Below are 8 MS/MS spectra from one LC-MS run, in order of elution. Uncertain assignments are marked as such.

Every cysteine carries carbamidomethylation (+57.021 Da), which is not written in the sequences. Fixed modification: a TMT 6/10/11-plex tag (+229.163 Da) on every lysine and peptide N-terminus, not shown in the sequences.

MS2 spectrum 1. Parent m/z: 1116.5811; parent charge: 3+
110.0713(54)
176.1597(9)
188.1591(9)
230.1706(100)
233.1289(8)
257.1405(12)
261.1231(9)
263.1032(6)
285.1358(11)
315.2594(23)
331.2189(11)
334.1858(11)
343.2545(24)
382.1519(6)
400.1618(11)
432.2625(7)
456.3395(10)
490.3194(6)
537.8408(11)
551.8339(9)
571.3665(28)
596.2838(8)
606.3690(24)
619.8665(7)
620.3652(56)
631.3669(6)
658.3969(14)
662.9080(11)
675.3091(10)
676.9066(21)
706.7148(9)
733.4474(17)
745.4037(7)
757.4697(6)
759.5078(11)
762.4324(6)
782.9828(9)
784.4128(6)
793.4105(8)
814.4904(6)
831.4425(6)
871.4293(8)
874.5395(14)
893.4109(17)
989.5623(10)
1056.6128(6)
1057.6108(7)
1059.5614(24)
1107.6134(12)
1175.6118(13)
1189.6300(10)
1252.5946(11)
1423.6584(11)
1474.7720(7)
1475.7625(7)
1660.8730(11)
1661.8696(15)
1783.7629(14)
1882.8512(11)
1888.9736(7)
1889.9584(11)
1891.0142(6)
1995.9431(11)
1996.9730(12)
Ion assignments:
- 893.4109: y(8)
- 1252.5946: y(11) +PYV
- 1423.6584: y(13) +GN
- 1783.7629: y(16) +ACE
- 1882.8512: y(17) +V
- 1995.9431: y(18) +I
- 331.2189: b(1) +T
- 432.2625: b(2) +T
- 631.3669: b(4) +QA
- 745.4037: b(5) +N
- 551.8339: b(6)^2 +K
- 620.3652: b(7)^2 +H
- 676.9066: b(8)^2 +I
- 733.4474: b(9)^2 +I
- 782.9828: b(10)^2 +V
- 675.3091: y(12)-17^2
- 334.1858: int(PVH)
- 110.0713: H immonium
- 230.1706: cleaved tag
Peptide: TTQANKHIIVACEGNPYVPVHFDASV with a sodium ion in place of a proton (+21.982 Da); the site is not settled (toss-up)
Neutral mass: 3346.721 Da

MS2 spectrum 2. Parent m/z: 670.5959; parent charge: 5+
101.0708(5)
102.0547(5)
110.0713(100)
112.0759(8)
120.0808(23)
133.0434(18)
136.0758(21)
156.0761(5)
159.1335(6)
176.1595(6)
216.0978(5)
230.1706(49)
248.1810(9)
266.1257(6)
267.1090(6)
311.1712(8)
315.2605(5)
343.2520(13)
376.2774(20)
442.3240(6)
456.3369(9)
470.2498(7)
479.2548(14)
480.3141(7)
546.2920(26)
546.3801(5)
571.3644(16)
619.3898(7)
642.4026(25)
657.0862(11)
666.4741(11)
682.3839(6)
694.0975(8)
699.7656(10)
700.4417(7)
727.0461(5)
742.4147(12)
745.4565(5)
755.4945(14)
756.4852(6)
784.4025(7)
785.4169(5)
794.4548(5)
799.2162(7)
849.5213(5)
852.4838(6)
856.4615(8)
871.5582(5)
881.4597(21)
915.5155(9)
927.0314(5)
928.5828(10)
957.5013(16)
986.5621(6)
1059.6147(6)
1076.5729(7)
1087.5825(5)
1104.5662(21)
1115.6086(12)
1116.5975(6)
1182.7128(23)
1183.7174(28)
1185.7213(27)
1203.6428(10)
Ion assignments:
- 376.2774: y(1) +K
- 1059.6147: y(5)
- 871.5582: y(9)^2
- 928.5828: y(10)^2 +N
- 619.3898: y(10)^3
- 657.0862: y(11)^3 +I
- 699.7656: y(12)^3 +Q
- 745.4565: y(13)^3 +H
- 343.2520: b(1) +L
- 442.3240: b(2) +V
- 571.3644: b(3) +E
- 642.4026: b(4) +A
- 755.4945: b(5) +L
- 915.5155: b(6) +C
- 986.5621: b(7) +A
- 1115.6086: b(8) +E
- 315.2605: a(1)
- 101.0708: Q immonium
- 102.0547: E immonium
- 110.0713: H immonium
- 133.0434: C(cam) immonium
- 230.1706: cleaved tag
Peptide: LVEALCAEHQINLIKVD[-18.0106]DNKK (toss-up) or LVEALCAEHQINLIKVDD[-18.0106]NKK (toss-up)
The doubt is over which residue is modified.
Neutral mass: 3347.943 Da

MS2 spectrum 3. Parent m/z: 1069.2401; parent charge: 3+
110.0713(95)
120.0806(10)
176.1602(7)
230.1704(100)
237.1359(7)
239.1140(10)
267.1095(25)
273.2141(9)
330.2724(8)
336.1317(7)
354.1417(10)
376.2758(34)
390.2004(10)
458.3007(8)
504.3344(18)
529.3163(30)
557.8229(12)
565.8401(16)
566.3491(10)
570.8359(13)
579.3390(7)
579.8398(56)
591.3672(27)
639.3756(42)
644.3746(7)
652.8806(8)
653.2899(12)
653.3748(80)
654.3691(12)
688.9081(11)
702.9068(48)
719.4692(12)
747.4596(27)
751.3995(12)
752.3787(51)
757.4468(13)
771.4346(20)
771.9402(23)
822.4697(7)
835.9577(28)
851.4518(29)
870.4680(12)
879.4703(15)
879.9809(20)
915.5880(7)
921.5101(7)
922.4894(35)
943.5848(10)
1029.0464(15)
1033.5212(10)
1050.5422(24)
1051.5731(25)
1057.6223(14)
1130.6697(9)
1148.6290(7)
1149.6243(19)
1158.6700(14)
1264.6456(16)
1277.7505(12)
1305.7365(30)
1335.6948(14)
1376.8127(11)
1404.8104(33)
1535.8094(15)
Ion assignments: none made
Peptide: not identified
Neutral mass: 3204.698 Da

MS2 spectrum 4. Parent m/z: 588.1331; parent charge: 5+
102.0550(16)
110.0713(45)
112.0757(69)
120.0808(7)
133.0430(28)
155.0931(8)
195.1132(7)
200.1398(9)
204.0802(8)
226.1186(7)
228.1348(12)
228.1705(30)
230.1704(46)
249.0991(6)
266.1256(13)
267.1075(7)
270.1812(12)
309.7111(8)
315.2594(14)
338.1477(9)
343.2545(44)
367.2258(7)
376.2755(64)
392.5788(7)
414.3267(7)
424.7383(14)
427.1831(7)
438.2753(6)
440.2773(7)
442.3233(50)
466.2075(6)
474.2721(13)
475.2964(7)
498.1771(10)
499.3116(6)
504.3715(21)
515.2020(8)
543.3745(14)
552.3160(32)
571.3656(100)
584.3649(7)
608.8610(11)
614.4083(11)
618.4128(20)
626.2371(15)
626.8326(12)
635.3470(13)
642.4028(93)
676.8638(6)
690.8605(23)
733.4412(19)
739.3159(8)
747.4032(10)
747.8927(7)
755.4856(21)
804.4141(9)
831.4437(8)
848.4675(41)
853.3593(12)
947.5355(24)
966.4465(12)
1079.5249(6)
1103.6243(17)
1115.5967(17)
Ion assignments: none made
Peptide: unidentified
Neutral mass: 2935.629 Da

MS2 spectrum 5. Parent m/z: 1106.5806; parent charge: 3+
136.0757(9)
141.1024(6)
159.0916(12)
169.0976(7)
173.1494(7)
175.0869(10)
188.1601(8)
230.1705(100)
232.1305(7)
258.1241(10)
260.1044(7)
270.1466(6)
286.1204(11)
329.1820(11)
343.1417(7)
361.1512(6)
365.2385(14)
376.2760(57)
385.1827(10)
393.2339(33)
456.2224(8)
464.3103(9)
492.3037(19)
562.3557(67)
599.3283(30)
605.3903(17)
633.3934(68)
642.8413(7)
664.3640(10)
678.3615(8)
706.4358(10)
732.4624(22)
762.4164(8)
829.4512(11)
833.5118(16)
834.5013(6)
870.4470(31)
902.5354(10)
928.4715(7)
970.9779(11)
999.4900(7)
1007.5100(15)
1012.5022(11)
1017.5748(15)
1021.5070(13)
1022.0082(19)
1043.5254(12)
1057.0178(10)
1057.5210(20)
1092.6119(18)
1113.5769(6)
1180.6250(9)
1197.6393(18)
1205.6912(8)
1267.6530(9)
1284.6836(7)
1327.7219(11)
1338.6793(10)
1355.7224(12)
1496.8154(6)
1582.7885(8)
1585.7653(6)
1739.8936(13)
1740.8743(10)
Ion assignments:
- 376.2760: y(1) +K
- 562.3557: y(2) +W
- 633.3934: y(3) +A
- 732.4624: y(4) +V
- 833.5118: y(5) +T
- 1092.6119: y(7) +GW[+15.9949]
- 1205.6912: y(8) +L
- 393.2339: b(1) +Y
- 492.3037: b(2) +V
- 605.3903: b(3) +L
- 706.4358: b(4) +T
- 1197.6393: b(8)
- 599.3283: b(8)^2
- 1284.6836: b(9) +S
- 642.8413: b(9)^2
- 1355.7224: b(10) +A
- 678.3615: b(10)^2
- 762.4164: b(12)^2 +PA
- 1739.8936: b(14) +TD
- 870.4470: b(14)^2
- 970.9779: b(17)^2 +GSG
- 1021.5070: b(18)^2 +T
- 1057.0178: b(19)^2 +A
- 1113.5769: b(20)^2 +L
- 1017.5748: y(6)-18
- 902.5354: b(6)-17
- 1180.6250: b(8)-17
- 1267.6530: b(9)-17
- 1338.6793: b(10)-17
- 1012.5022: b(18)-18^2
- 365.2385: a(1)
- 464.3103: a(2)
- 1327.7219: a(10)
- 141.1024: int(AP-28)
- 169.0976: int(AP)
- 258.1241: int(AW)
- 260.1044: int(GW[+15.9949])
- 270.1466: int(PAT)
- 343.1417: int(GW[+15.9949]T-18)
- 361.1512: int(GW[+15.9949]T)
- 136.0757: Y immonium
- 159.0916: W immonium
- 230.1705: cleaved tag
- 1022.0082: b(18)^2 isotope
- 1057.5210: b(19)^2 isotope
Peptide: YVLTGRYDSAPATDGSGTALGW[+15.9949]TVAWK (likely)
Neutral mass: 3316.720 Da

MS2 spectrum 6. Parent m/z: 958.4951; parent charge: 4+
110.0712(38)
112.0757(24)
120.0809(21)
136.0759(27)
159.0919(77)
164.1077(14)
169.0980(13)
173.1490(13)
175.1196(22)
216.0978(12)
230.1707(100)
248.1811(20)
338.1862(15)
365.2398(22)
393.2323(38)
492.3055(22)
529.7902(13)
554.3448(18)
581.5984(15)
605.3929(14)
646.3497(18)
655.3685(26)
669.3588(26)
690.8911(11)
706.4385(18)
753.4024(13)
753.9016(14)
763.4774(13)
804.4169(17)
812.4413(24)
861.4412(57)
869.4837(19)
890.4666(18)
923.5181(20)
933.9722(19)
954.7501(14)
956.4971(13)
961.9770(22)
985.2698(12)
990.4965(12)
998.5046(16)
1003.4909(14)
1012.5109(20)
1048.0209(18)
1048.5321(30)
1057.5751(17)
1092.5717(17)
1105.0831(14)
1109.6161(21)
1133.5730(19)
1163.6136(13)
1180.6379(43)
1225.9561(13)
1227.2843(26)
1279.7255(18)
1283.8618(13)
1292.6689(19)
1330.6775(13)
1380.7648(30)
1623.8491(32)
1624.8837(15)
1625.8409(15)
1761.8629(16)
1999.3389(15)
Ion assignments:
- 175.1196: y(1) +R
- 338.1862: y(2) +Y
- 923.5181: y(5) +KNN
- 1109.6161: y(6) +W
- 1180.6379: y(7) +A
- 1279.7255: y(8) +V
- 1380.7648: y(9) +T
- 690.8911: y(9)^2
- 1623.8491: y(11) +GW
- 812.4413: y(11)^2
- 1163.6136: y(19)^2
- 393.2323: b(1) +Y
- 492.3055: b(2) +V
- 605.3929: b(3) +L
- 706.4385: b(4) +T
- 669.3588: b(10)^2
- 753.4024: b(12)^2 +PA
- 861.4412: b(14)^2 +TD
- 961.9770: b(17)^2 +GSG
- 1012.5109: b(18)^2 +T
- 1048.0209: b(19)^2 +A
- 1092.5717: y(6)-17
- 1761.8629: b(15)-17
- 1003.4909: b(18)-18^2
- 365.2398: a(1)
- 169.0980: int(AP)
- 136.0759: Y immonium
- 159.0919: W immonium
- 230.1707: cleaved tag
- 753.9016: b(12)^2 isotope
Peptide: YVLTGRYD[-18.0106]SAPATDGSGTALGWTVAWKNNYR (toss-up) or YVLTGRYDS[-18.0106]APATDGSGTALGWTVAWKNNYR (long shot)
The doubt is over which residue is modified.
Neutral mass: 3829.951 Da

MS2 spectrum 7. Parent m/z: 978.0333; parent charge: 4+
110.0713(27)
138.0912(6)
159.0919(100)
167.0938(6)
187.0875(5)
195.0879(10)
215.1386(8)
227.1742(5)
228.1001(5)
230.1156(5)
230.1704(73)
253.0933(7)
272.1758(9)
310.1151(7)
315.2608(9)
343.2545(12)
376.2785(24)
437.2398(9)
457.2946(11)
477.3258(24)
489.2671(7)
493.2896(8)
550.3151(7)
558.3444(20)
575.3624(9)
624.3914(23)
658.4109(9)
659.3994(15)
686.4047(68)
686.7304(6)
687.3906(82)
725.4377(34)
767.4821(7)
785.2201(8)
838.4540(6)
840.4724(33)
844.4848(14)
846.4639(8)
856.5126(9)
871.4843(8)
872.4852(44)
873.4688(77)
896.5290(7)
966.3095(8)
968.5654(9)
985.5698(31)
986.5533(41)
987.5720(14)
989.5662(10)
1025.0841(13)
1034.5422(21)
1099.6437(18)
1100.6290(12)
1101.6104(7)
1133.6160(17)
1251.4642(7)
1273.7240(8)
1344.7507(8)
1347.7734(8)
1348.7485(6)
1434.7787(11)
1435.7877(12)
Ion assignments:
- 376.2785: y(1) +K
- 477.3258: y(2) +T
- 624.3914: y(3) +F
- 725.4377: y(4) +T
- 840.4724: y(5) +D
- 489.2671: y(6)^2 +H
- 1034.5422: y(7) +G
- 1133.6160: y(8) +V
- 1347.7734: y(10) +TL
- 1434.7787: y(11) +S
- 896.5290: y(12)^2 +K
- 989.5662: y(13)^2 +W
- 1025.0841: y(14)^2 +A
- 343.2545: b(1) +I
- 457.2946: b(2) +N
- 558.3444: b(3) +T
- 687.3906: b(4) +Q[+0.9840]
- 873.4688: b(5) +W
- 986.5533: b(6) +L
- 1099.6437: b(7) +L
- 1344.7507: b(10) +TSG
- 315.2608: a(1)
- 167.0938: int(GH-28)
- 195.0879: int(GH)
- 215.1386: int(LT)
- 227.1742: int(LL)
- 253.0933: int(HD)
- 310.1151: int(GHD)
- 110.0713: H immonium
- 159.0919: W immonium
- 230.1704: cleaved tag
- 1435.7877: y(11) isotope
Peptide: INTQ[+0.9840]WLLTSGTTEANAWKSTLVGHDTFTK (very likely)
Modified residues: deamidation on Q4
Precursor mass error: +2.9 ppm
Neutral mass: 3908.104 Da
Residues the ladder does not order: T8-G10, T11-N15, T20-L21

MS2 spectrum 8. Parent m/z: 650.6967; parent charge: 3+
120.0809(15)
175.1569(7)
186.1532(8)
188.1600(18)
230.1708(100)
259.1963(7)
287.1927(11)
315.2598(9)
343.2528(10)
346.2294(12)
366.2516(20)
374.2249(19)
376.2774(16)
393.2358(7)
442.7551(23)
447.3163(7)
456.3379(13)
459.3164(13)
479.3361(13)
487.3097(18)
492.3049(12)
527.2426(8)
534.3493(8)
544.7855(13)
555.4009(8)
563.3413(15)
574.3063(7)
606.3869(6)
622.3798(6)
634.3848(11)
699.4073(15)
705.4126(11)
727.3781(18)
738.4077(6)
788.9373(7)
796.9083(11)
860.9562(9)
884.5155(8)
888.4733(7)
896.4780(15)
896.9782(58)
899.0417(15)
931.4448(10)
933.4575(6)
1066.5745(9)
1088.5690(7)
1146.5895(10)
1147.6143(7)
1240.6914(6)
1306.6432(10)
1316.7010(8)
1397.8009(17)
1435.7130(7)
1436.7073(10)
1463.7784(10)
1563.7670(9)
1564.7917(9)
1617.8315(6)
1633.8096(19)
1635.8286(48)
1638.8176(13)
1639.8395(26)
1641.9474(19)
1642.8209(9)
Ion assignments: none made
Peptide: not identified
Neutral mass: 1949.068 Da

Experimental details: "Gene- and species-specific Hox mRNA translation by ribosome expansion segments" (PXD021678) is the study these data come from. Species sampled: Mus musculus. The study asks how a stem-loop in the 5' UTR of mouse Hoxa9 mRNA recruits ribosomes through rRNA expansion segment ES9S. RNA-protein complexes were pulled down with 4xS1m-aptamer fusion RNAs (Hoxa9 elements P3 and P4 in C3H/10T1/2 cell lysate; Hoxa9 IRES180 and an unrelated viral IRES in E11.5 embryo lysate) against an aptamer-only control, and quantified by TMT 6plex. Proteins were proteolysed with trypsin. Instrument: LTQ Orbitrap Elite, HCD.